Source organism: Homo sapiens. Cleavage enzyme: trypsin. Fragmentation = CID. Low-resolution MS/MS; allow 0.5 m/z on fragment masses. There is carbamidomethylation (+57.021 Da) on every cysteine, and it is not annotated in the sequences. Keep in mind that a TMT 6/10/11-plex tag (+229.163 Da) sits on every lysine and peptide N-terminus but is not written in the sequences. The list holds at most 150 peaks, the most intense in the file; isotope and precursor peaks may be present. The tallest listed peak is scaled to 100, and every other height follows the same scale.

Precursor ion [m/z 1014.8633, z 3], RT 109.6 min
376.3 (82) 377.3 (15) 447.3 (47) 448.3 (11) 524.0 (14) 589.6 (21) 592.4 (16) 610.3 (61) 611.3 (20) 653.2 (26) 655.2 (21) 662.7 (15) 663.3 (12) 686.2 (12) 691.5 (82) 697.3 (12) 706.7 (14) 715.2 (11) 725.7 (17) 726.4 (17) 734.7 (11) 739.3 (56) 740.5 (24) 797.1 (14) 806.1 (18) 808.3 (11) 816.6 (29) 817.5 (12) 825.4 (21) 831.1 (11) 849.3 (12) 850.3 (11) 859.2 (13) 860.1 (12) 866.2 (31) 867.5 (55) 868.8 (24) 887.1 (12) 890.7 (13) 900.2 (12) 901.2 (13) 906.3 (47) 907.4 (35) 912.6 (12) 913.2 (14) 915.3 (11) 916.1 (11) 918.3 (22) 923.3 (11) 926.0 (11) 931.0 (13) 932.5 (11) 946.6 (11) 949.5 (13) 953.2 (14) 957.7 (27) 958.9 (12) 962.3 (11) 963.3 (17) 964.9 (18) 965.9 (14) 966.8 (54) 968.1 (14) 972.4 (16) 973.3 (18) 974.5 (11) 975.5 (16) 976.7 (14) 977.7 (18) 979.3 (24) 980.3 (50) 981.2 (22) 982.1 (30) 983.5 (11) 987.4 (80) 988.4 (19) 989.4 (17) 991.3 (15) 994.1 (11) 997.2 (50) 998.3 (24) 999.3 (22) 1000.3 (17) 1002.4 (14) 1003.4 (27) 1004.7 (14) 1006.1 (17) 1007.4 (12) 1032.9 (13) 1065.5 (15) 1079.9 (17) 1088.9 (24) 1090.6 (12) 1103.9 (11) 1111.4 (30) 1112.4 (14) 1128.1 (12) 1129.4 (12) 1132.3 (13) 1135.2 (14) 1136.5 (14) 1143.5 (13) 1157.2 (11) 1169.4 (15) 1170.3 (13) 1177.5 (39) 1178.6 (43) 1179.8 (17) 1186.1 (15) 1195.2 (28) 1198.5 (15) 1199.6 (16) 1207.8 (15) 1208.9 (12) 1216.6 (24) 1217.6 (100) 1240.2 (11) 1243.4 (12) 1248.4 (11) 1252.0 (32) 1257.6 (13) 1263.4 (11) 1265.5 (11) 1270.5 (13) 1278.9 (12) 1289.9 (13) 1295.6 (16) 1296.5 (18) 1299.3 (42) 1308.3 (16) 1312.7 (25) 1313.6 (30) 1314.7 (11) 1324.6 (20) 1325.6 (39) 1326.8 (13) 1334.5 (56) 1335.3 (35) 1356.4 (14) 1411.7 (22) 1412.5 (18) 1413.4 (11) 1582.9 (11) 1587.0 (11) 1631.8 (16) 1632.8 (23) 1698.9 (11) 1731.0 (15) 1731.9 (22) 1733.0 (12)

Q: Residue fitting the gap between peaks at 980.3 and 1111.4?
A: Gap: 131.1 | Match: methionine (M) | Residue mass: 131.0

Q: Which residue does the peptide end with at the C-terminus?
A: The residue is lysine (K).

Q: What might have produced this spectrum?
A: FFEGPVTGIFSGYVNSMLQEYAK - near certain, 99%

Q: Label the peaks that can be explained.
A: y1 +K at 376.3; y2 +A at 447.3; y3 +Y at 610.3; y4 +E at 739.3; y5 +Q at 867.5; y6 +L at 980.3; y7 +M at 1111.4; y8 +S at 1198.5; y9 +N at 1312.7; b3 +FFE at 653.2; b6 +GPV at 906.3; b7 +T at 1007.4; b9 +GI at 1177.5; b10 +F at 1324.6; b14(2+) at 866.2; b16(2+) +NS at 966.8; b20(2+) at 1217.6; b22(2+) +YA at 1334.5; y12(2+) or b13(2+) at 816.6; y10 or b11 at 1411.7; y12 or b13 at 1631.8; y2 isotope at 448.3; y3 isotope at 611.3; b6 isotope at 907.4; y6 isotope at 981.2; y7 isotope at 1112.4

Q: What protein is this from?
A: Exportin-2 (CSE1L, P55060), residues 396 to 418.

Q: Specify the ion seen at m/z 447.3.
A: You are looking at y2 at m/z 447.3, which corresponds to the last 2 residues (AK), charge 1+.